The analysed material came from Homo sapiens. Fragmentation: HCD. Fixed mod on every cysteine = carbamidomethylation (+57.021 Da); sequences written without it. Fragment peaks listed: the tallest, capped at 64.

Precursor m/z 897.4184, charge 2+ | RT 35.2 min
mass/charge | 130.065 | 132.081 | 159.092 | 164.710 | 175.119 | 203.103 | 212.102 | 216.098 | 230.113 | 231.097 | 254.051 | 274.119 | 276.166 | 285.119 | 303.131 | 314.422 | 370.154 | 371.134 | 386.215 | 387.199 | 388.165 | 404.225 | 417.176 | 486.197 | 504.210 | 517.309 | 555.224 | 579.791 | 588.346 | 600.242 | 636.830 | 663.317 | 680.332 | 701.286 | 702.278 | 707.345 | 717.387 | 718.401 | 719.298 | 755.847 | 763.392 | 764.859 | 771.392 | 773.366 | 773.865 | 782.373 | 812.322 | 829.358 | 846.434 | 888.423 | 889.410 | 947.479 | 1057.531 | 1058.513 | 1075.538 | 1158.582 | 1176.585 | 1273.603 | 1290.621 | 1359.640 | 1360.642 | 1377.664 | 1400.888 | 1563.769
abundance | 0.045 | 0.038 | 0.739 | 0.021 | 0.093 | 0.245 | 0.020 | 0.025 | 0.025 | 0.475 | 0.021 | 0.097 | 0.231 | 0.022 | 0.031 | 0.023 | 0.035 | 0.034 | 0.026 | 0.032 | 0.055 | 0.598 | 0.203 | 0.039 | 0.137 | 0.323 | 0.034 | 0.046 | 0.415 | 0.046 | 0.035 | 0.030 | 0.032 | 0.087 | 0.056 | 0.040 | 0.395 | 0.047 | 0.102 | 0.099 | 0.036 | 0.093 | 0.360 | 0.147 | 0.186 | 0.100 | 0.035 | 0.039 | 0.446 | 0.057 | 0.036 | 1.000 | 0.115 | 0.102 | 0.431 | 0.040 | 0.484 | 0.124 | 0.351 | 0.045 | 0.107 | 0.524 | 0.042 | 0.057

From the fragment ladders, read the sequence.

The precursor ion at m/z 897.4184 carries charge 2+, so its neutral mass is 1792.822 Da.

y-ion ladder, read starting at the C-terminus, from H2O plus a proton (19.018):
y1 175.119: +156.101 = R
y2 276.166: +101.047 = T
y3 404.225: +128.059 = Q
y4 517.309: +113.084 = L/I
y5 588.346: +71.037 = A
y6 717.387: +129.041 = E
y7 846.434: +129.047 = E
y8 947.479: +101.045 = T
y9 1075.538: +128.059 = Q
y10 1176.585: +101.047 = T
y11 1290.621: +114.036 = N
y12 1377.664: +87.043 = S
MH+ exceeds the last y ion by 416.17, corresponding to a gap that this step does not resolve

We read the b series from the N-terminus, starting from a proton (1.007):
b2 231.097: +230.090 = a mass that would fit E + T, or M + V
b3 417.176: +186.079 = W
b4 504.210: +87.034 = S
b6 719.298: +215.088 = a mass that would fit N + T, or Q + S

So far the sequence reads [230.090]WSNTQTEEALQTR, with masses in place of the unread parts. Each L may be isoleucine.

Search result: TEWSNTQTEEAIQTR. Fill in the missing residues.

230.090 = TE (calculated 230.090)
Peptide mass: 1792.823 Da (calculated).

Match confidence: 0.99
Labelled peaks: [(175.119, "y1"), (276.166, "y2"), (404.225, "y3"), (517.309, "y4"), (588.346, "y5"), (717.387, "y6"), (846.434, "y7"), (947.479, "y8"), (1075.538, "y9"), (1176.585, "y10"), (1290.621, "y11"), (1377.664, "y12"), (782.373, "y13++"), (231.097, "b2"), (417.176, "b3"), (504.210, "b4"), (719.298, "b6"), (386.215, "y3-H2O"), (387.199, "y3-NH3"), (1057.531, "y9-H2O"), (1058.513, "y9-NH3"), (1158.582, "y10-H2O"), (579.791, "y10-H2O++"), (1273.603, "y11-NH3"), (1359.640, "y12-H2O"), (1360.642, "y12-NH3"), (680.332, "y12-H2O++"), (773.366, "y13-H2O++"), (773.865, "y13-NH3++"), (486.197, "b4-H2O"), (600.242, "b5-H2O"), (701.286, "b6-H2O"), (702.278, "b6-NH3"), (203.103, "a2"), (212.102, "int. TQ-H2O"), (216.098, "int. NT"), (230.113, "int. TQ"), (274.119, "int. WS"), (285.119, "int. SNT-H2O"), (303.131, "int. SNT"), (159.092, "W immonium")]